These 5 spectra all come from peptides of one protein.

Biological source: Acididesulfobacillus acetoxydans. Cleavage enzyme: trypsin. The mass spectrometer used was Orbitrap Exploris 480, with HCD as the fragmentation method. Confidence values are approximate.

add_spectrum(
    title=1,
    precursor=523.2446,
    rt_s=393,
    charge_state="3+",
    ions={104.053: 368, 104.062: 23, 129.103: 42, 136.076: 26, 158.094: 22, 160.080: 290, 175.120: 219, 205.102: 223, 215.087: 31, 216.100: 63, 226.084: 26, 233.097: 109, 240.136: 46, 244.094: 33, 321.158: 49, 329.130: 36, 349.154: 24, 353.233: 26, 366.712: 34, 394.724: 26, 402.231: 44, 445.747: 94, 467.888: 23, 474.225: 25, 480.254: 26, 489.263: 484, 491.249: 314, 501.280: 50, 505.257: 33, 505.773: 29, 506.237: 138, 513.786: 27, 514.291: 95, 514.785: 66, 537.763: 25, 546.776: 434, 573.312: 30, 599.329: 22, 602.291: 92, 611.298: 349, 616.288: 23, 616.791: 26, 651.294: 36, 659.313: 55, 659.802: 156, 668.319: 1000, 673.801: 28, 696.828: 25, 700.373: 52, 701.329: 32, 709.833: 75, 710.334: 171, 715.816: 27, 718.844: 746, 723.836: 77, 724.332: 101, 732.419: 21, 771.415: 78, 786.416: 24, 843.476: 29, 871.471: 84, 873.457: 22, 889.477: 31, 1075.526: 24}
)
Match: MTNEDSSAAATASRR (0.99)
Identified fragments: y1 175.120 | y7 732.419 | y7^2 366.712 | y8^2 402.231 | y9^2 445.747 | y10^2 489.263 | y11^2 546.776 | y12^2 611.298 | y13^2 668.319 | y14^2 718.844 | b2 233.097 | y1-NH3 158.094 | y5-NH3 573.312 | y9-NH3 873.457 | y10-H2O^2 480.254 | y11-NH3 1075.526 | y12-H2O^2 602.291 | y13-H2O^2 659.313 | y13-NH3^2 659.802 | y14-H2O^2 709.833 | y14-NH3^2 710.334 | b2-H2O 215.087 | b3-H2O 329.130 | a2 205.102 | TN internal 216.100 | NE-H2O internal 226.084 | NE internal 244.094 | M immonium 104.053

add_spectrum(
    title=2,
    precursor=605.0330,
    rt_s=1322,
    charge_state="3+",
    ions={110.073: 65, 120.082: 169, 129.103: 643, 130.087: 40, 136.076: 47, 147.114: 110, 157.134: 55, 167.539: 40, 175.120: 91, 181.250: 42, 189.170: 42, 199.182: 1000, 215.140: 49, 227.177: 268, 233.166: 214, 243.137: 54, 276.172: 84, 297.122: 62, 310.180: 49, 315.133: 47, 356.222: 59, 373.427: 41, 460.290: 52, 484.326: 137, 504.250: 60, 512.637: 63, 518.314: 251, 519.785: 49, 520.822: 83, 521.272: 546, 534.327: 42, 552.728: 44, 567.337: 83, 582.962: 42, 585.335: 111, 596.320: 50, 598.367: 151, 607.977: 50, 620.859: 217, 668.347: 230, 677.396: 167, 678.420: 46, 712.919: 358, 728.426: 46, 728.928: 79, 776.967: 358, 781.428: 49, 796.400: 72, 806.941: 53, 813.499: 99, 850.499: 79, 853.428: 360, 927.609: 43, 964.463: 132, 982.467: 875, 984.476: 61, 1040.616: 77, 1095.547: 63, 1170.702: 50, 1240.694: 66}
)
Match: IFKAIAEGGLSKNPVLR (0.99)
Identified fragments: y1 175.120 | y4 484.326 | y5 598.367 | y7 813.499 | y10 1040.616 | y10^2 520.822 | y11^2 585.335 | y12 1240.694 | y12^2 620.859 | y13^2 677.396 | y14^2 712.919 | y15^2 776.967 | y15^3 518.314 | y16^2 850.499 | y16^3 567.337 | b4 460.290 | a2 233.166 | AEGG internal 315.133 | F immonium 120.082
Likely co-fragmented peptide: LIEGQFPNYK/2 at m/z 604.82, with y1 147.114 | b2 227.177 | y2 310.180 | b3 356.222 | y4 521.272 | y5 668.347 | y6 796.400 | y7 853.428 | y8 982.467 | y9 1095.547

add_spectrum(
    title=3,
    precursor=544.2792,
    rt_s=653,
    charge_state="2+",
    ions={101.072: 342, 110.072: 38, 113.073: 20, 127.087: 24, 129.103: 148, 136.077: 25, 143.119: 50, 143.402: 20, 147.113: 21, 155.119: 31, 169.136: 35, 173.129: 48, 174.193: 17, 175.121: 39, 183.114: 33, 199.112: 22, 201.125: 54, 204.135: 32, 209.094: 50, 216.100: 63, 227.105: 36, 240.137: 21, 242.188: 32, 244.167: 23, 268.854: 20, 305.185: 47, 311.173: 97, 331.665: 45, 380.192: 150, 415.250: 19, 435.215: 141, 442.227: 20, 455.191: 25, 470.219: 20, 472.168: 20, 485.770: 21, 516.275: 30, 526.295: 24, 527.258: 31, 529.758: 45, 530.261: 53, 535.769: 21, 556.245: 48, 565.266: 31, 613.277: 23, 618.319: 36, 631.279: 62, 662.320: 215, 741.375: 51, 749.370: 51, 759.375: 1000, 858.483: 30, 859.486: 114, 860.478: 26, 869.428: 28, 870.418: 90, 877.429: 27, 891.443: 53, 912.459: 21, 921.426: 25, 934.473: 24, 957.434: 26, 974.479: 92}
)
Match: ISQPPEMTGK (0.99)
Identified fragments: y1 147.113 | y2 204.135 | y3 305.185 | y5 565.266 | y6 662.320 | y6^2 331.665 | y7 759.375 | y7^2 380.192 | y9 974.479 | b2 201.125 | y1-H2O 129.103 | y7-H2O 741.375 | y8-H2O 869.428 | y8-NH3 870.418 | y8-H2O^2 435.215 | y9-NH3 957.434 | b2-H2O 183.114 | b3-H2O 311.173 | a2 173.129 | prec-NH3^2 535.769 | PE-H2O internal 209.094 | SQ internal 216.100 | PE internal 227.105 | PPEMT internal 556.245 | Q immonium 101.072

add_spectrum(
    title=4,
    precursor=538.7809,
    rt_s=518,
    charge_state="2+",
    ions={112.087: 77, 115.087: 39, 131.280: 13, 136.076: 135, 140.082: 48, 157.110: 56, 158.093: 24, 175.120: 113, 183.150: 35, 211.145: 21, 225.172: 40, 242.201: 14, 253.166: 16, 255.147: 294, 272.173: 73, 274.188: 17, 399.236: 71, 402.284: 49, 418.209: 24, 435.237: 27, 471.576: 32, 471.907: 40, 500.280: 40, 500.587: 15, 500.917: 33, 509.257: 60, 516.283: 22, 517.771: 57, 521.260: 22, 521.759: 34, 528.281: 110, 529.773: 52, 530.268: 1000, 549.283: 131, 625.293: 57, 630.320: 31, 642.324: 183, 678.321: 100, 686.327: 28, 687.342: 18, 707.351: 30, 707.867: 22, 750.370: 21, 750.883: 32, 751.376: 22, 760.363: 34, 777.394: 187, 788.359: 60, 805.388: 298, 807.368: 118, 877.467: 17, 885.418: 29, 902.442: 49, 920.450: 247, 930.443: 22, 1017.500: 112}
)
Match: RLEENYPR (0.99)
Identified fragments: y1 175.120 | y2 272.173 | y3 435.237 | y4 549.283 | y5 678.321 | y6 807.368 | y7 920.450 | b3 399.236 | b4 528.281 | b5 642.324 | b6 805.388 | b7 902.442 | y1-H2O 157.110 | y1-NH3 158.093 | y2-NH3 255.147 | y3-NH3 418.209 | b2-NH3 253.166 | b5-NH3 625.293 | b6-NH3 788.359 | b7-NH3 885.418 | a2 242.201 | a6 777.394 | prec-H2O^2 529.773 | prec-NH3^2 530.268 | R-NH3 immonium 112.087 | Y immonium 136.076

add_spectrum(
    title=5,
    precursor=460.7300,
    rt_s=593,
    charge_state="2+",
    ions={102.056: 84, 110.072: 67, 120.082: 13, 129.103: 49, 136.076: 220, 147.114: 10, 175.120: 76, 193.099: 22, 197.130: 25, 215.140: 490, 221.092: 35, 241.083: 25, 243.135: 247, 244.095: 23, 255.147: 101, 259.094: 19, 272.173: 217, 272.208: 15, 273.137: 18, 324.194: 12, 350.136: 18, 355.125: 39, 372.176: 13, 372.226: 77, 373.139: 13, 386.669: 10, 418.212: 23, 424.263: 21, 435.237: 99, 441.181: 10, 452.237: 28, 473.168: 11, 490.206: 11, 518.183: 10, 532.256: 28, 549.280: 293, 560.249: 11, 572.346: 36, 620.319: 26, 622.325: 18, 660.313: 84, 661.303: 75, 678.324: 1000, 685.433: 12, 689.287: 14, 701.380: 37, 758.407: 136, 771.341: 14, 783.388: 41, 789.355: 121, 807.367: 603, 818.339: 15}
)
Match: LEENYPR (0.99)
Identified fragments: y1 175.120 | y2 272.173 | y3 435.237 | y4 549.280 | y5 678.324 | y6 807.367 | b2 243.135 | b3 372.176 | y2-NH3 255.147 | y3-NH3 418.212 | y4-NH3 532.256 | y5-H2O 660.313 | y5-NH3 661.303 | y6-H2O 789.355 | a2 215.140 | EE-H2O internal 241.083 | EN internal 244.095 | EE internal 259.094 | EEN-H2O internal 355.125 | EEN internal 373.139 | E immonium 102.056 | Y immonium 136.076
Likely co-fragmented peptide: YGELSPGAK/2 at m/z 461.24, with y1 147.114 | b2 221.092 | b3 350.136 | y4 372.226 | y6 572.346 | y8 758.407

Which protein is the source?
2,3-bisphosphoglycerate-independent phosphoglycerate mutase (gpmI, A0A8S0X310).

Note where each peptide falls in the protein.
MTNEDSSAAATASRR (1-15), RLEENYPR (48-55), LEENYPR (49-55), IFKAIAEGGLSKNPVLR (95-111), ISQPPEMTGK (512-521).

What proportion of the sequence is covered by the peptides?
10% of the protein: 50 of 525 residues.